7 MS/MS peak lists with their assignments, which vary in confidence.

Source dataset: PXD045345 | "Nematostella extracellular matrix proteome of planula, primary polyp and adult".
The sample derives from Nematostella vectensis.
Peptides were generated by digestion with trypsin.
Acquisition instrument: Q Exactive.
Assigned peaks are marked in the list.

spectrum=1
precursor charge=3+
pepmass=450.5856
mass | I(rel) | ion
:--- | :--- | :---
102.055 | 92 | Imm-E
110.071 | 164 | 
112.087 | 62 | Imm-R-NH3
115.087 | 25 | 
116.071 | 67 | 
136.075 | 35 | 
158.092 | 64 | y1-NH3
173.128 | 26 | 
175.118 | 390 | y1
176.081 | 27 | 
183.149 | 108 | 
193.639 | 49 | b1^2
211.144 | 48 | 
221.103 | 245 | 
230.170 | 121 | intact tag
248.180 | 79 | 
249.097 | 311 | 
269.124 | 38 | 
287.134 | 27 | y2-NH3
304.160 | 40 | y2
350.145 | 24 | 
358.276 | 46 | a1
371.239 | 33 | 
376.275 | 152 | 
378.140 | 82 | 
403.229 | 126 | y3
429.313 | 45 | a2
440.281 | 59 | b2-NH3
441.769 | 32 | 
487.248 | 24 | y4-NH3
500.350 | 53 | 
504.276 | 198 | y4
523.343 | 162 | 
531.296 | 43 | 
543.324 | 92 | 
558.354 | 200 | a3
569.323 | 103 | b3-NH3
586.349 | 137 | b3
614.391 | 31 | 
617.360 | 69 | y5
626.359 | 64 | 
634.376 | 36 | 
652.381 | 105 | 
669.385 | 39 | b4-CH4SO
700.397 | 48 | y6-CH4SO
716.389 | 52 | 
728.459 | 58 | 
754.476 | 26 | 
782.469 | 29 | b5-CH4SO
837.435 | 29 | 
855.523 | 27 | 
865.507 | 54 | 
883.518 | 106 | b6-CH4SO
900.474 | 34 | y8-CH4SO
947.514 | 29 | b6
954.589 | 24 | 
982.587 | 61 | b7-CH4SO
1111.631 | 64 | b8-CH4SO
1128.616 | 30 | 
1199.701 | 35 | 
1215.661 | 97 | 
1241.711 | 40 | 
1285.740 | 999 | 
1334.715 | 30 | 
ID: [TMT6plex]-RAEM[Oxidation]LTVER (very high)
Error: +1.0 ppm
Measured neutral mass: 1348.735 Da
Order not fixed by the main ion series: A2-E3

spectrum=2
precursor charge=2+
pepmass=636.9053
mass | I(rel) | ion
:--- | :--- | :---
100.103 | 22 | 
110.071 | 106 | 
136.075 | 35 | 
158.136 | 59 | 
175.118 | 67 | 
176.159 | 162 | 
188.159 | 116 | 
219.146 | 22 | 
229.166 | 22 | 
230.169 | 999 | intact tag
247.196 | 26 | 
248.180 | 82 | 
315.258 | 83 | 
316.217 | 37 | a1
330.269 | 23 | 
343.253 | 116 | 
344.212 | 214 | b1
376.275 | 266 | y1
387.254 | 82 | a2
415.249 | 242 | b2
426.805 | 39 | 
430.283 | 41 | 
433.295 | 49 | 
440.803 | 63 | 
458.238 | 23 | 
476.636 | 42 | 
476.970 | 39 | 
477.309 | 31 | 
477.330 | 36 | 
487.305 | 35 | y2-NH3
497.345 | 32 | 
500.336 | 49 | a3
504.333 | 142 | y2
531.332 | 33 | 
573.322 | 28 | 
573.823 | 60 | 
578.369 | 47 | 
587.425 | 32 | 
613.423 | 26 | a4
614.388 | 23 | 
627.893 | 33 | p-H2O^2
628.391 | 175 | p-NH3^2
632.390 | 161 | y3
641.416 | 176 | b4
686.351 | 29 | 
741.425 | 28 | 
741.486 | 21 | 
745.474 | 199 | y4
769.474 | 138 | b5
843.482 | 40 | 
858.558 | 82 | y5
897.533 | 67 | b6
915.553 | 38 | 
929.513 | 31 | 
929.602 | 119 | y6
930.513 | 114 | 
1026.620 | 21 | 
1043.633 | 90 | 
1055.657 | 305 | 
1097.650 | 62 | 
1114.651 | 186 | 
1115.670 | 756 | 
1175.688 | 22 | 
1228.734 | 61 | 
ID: [TMT6plex]-NALLQQK[TMT6plex] (very high)
Error: -0.5 ppm
Measured neutral mass: 1271.796 Da
Order not fixed by the main ion series: none

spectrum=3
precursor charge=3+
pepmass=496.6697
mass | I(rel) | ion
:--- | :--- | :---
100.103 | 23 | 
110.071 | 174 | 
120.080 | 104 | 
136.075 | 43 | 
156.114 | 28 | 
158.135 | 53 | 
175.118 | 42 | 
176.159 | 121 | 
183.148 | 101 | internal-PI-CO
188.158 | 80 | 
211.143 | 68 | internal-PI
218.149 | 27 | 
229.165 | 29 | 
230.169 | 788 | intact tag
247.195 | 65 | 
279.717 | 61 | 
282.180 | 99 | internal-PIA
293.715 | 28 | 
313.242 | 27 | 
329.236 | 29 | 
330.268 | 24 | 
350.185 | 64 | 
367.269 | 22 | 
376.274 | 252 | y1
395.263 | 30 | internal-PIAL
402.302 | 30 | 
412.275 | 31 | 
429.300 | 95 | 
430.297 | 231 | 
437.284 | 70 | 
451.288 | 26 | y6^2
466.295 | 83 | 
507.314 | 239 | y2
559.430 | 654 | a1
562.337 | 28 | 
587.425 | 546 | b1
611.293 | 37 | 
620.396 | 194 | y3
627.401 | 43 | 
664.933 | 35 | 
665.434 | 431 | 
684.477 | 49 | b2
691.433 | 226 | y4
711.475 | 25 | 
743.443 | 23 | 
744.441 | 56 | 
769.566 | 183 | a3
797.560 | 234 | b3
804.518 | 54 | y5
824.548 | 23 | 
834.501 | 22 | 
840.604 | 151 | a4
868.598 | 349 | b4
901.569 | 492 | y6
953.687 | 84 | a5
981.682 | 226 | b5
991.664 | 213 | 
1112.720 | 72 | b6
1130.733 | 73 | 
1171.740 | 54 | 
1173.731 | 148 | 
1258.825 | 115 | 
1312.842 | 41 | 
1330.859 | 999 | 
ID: [TMT6plex]-K[TMT6plex]PIALMK[TMT6plex] (low) or [TMT6plex]-K[TMT6plex]PLALMK[TMT6plex] (low)
Measured neutral mass: 1486.987 Da

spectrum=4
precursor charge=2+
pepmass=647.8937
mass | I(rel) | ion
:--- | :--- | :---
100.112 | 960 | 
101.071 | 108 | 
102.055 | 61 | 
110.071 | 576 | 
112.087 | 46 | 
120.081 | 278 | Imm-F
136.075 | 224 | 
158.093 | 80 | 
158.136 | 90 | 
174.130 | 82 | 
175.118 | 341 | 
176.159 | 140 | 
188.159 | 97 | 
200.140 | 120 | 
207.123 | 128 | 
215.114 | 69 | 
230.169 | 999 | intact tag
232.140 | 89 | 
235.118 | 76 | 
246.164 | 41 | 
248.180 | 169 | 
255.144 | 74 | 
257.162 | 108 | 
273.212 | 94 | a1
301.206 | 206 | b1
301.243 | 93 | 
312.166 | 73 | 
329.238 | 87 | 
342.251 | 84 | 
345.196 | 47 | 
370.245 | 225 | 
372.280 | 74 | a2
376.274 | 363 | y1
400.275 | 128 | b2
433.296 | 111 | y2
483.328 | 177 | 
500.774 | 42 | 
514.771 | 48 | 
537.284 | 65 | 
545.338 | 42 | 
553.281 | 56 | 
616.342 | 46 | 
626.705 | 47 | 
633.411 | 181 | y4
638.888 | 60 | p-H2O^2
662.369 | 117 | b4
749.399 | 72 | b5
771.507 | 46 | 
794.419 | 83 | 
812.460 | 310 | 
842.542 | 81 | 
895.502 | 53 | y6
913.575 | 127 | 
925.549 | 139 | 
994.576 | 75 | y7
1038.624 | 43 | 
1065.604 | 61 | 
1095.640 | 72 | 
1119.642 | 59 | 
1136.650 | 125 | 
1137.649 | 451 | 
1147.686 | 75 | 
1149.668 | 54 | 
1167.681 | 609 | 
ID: [TMT6plex]-AVFDSLGK[TMT6plex] (very high)
Error: +2.3 ppm
Measured neutral mass: 1293.773 Da
Order not fixed by the main ion series: F3-D4

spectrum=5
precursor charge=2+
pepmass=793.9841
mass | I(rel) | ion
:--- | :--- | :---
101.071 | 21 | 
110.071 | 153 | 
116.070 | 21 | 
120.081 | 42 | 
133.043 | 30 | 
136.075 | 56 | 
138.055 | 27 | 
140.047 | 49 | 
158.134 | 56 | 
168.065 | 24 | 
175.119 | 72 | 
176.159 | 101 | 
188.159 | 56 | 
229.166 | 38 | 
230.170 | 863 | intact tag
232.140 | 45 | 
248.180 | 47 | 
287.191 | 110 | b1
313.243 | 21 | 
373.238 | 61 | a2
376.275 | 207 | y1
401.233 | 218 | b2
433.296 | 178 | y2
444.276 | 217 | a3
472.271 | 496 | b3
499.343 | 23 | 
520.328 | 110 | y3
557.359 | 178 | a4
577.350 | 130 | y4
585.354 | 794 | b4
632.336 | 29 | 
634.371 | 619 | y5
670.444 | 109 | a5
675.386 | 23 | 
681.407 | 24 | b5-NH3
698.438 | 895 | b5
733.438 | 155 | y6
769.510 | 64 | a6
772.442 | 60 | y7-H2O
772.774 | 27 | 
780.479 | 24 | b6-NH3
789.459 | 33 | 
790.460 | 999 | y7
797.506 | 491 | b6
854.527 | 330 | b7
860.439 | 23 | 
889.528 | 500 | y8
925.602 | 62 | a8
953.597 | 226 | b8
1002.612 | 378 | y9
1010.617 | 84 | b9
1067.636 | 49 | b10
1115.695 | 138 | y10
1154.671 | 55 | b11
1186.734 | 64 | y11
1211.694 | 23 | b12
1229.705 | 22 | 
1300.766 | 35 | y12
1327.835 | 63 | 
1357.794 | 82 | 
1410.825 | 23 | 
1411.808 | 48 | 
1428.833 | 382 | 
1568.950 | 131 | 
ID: [TMT6plex]-GNALLVGVGGSGK[TMT6plex] (very high)
Error: -1.3 ppm
Measured neutral mass: 1585.954 Da
Order not fixed by the main ion series: none

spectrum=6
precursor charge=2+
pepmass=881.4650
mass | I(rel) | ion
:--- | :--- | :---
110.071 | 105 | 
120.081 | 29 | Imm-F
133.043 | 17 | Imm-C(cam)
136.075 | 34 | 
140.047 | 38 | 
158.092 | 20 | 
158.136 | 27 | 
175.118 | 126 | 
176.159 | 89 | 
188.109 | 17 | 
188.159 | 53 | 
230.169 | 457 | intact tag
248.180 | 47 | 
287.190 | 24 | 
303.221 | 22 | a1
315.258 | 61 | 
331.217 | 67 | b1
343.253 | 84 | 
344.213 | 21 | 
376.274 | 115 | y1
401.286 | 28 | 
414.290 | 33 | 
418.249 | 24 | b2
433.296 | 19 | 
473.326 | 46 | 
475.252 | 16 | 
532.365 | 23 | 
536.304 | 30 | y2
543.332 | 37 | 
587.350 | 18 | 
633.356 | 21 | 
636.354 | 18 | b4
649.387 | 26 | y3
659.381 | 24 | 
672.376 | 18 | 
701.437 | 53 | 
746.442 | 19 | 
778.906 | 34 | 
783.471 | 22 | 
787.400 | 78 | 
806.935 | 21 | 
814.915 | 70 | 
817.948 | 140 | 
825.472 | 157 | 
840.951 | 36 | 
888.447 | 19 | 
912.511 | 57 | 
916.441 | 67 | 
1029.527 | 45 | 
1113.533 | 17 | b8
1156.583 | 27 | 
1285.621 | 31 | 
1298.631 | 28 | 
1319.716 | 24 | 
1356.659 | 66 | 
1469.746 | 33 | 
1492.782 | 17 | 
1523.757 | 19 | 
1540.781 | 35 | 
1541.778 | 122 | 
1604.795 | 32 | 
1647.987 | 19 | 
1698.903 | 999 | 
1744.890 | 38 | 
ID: [TMT6plex]-TSFANFTDIC[Carbamidomethyl]K[TMT6plex] (high)
Error: -1.1 ppm
Measured neutral mass: 1760.915 Da
Order not fixed by the main ion series: F3-A4, N5-D8

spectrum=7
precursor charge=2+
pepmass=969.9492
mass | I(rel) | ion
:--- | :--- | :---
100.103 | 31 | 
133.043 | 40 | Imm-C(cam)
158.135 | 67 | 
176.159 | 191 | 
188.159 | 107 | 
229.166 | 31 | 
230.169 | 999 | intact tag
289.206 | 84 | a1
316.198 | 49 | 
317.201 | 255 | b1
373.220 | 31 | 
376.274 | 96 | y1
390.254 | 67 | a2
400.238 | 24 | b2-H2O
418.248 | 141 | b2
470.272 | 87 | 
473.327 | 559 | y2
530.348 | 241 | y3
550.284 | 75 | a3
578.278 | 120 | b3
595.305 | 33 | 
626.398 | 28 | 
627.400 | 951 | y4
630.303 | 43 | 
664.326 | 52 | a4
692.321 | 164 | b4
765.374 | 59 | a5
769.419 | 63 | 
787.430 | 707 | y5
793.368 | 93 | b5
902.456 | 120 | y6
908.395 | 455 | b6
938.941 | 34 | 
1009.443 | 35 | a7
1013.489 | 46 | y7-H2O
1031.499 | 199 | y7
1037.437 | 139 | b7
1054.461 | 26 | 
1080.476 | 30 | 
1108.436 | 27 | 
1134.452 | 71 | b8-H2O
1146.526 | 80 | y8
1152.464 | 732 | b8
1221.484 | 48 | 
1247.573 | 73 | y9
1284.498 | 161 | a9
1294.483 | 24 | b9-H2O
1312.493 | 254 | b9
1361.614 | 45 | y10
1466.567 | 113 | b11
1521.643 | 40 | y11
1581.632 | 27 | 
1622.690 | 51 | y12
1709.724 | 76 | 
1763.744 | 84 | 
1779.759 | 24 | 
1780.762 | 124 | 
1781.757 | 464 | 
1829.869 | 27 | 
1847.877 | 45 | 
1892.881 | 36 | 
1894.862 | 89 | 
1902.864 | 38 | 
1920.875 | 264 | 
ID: [TMT6plex]-STC[Carbamidomethyl]NTDEDC[Carbamidomethyl]PGPK[TMT6plex] (very high)
Error: -1.4 ppm
Measured neutral mass: 1937.884 Da
Order not fixed by the main ion series: none